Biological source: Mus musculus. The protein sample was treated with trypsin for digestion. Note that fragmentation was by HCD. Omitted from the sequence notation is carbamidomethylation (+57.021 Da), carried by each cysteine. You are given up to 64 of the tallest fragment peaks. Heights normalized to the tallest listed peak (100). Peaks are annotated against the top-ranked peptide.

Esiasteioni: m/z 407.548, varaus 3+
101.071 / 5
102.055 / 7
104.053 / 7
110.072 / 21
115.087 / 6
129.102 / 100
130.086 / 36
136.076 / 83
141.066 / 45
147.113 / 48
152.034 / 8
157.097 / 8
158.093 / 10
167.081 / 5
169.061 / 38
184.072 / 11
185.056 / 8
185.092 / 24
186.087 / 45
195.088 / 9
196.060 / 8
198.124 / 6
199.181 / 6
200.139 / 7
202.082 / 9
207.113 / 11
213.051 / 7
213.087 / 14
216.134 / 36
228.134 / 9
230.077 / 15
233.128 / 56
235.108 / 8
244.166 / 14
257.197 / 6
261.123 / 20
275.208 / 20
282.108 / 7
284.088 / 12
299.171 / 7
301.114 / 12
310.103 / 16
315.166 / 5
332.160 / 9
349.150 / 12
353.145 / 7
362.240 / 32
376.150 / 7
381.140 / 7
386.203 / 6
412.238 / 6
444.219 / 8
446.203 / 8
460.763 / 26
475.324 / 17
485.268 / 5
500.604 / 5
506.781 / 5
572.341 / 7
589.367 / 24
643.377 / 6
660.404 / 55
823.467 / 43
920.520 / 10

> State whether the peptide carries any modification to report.
None to report.

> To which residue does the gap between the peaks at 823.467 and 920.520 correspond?
The interval measures 97.053 and matches proline (P), residue mass 97.053.

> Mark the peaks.
147.113	y1
275.208	y2
362.240	y3
475.324	y4
589.367	y5
660.404	y6
823.467	y7
412.238	y7^2
920.520	y8
460.763	y8^2
186.087	b2
301.114	b3
129.102	y1-H2O
130.086	y1-NH3
257.197	y2-H2O
572.341	y5-NH3
643.377	y6-NH3
169.061	b2-NH3
284.088	b3-NH3
381.140	b4-NH3
158.093	a2
185.092	int DP-CO
198.124	int SK-H2O
200.139	int NL-CO
202.082	int ND-CO
207.113	int YA-CO
213.087	int DP
216.134	int SK
228.134	int NL
230.077	int ND
233.128	int PY-CO
235.108	int YA
261.123	int PY
299.171	int ANL
315.166	int NLS
332.160	int PYA
349.150	int YAN
376.150	int DPY
386.203	int ANLS
446.203	int PYAN
136.076	imm Y

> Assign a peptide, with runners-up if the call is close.
ANDPYANLSKK [near certain, 99%]

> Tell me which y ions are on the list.
y1, y2, y3, y4, y5, y6, y7 and y8.